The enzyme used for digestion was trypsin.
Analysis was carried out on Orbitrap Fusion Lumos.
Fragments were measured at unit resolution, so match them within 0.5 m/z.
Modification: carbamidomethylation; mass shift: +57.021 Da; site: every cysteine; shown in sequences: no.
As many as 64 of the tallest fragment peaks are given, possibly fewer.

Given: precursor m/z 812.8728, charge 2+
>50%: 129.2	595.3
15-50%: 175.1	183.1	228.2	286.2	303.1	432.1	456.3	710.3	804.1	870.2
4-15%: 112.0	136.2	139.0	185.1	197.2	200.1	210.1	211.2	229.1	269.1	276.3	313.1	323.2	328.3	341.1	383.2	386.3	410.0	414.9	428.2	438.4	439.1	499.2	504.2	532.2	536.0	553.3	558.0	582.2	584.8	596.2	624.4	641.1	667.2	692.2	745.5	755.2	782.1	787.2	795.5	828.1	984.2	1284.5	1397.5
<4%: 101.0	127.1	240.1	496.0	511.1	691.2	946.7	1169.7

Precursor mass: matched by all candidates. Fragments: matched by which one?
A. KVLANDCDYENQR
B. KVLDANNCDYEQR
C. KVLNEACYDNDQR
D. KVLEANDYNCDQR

Best fit: B
The matched b and y ions number 8 for A, 16 for B, 9 for C and 9 for D.

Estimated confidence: near certain, 99%
Assigned peaks: 101.0 [a1+], 136.2 [imm(Y)], 175.1 [y1+], 200.1 [a2+], 210.1 [b2-H2O+], 211.2 [b2-NH3+], 228.2 [b2+], 286.2 [y2-NH3+], 303.1 [y2+], 313.1 [a3+], 323.2 [b3-H2O+], 341.1 [b3+], 428.2 [a4+], 432.1 [y3+], 438.4 [b4-H2O+], 439.1 [b4-NH3+], 456.3 [b4+], 499.2 [a5+], 595.3 [y4+], 596.2 [y4+ 13C], 624.4 [b6-NH3+], 641.1 [b6+], 692.2 [y5-H2O+], 710.3 [y5+], 755.2 [b7+], 804.1 [prec-H2O++], 870.2 [y6+], 984.2 [y7+], 1284.5 [y10+], 1397.5 [y11+]